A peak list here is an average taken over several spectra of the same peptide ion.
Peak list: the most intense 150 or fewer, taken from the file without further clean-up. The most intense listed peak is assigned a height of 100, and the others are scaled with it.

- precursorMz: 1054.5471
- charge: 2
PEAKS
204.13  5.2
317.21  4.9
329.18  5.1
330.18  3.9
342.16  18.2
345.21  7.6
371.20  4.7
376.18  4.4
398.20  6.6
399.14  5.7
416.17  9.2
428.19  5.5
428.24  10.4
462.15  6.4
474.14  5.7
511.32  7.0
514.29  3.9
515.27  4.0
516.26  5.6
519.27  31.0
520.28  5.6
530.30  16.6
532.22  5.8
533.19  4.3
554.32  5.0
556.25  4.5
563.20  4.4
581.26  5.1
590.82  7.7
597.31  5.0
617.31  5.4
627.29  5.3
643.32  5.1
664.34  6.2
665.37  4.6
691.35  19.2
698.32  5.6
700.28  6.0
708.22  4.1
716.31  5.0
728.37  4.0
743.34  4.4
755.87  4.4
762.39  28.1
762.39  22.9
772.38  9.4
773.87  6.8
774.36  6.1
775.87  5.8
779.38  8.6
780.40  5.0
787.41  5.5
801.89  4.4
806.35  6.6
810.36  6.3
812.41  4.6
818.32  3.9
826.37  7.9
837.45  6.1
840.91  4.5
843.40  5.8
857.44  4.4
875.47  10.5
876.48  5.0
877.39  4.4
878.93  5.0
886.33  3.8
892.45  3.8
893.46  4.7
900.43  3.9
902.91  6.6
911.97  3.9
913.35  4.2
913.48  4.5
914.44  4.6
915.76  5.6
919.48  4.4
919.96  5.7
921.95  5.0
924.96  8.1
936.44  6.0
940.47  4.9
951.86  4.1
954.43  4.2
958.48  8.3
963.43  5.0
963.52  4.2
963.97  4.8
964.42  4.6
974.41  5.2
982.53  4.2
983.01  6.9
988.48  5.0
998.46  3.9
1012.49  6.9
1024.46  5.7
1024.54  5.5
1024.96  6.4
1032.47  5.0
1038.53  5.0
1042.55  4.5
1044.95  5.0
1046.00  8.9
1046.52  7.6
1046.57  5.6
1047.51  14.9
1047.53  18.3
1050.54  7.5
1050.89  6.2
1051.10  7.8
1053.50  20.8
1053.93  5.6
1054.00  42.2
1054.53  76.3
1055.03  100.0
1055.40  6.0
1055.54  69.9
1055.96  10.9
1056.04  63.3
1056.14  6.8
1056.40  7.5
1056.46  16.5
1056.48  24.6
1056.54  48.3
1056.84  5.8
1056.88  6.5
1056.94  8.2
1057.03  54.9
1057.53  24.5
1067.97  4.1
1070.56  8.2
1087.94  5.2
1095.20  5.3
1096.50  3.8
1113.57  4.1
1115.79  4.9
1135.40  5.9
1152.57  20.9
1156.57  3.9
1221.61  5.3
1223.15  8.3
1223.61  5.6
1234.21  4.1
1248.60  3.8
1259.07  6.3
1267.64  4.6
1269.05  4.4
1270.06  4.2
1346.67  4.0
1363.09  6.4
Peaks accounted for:
* 204.13 = y2
* 317.21 = y3
* 329.18 = b4
* 416.17 = int. SQEA
* 428.24 = b5
* 515.27 = b6
* 519.27 = y5
* 520.28 = y5 13C
* 643.32 = b7
* 691.35 = y7
* 762.39 = y8
* 772.38 = b8
* 826.37 = b9-NH3
* 840.91 = y16++
* 843.40 = b9
* 857.44 = y9-H2O
* 875.47 = y9
* 876.48 = y9 13C
* 1038.53 = y10
* 1046.00 = p-NH3++
* 1054.53 = p++
* 1055.03 = p++ 13C
* 1055.54 = p++ 13C2
* 1056.04 = p++ 13C3
* 1152.57 = y11
* 1248.60 = y12-NH3
* 1346.67 = b13
Call: SALGVSQEALNYLATASDLGK 99%
Modified residues: none
Monoisotopic mass: 2107.0797 Da
Residues the ladder does not order: S1-G4, T15-A16, S17-D18, G20-K21

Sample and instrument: Species sampled: Zea mays. Fragmentation | CID.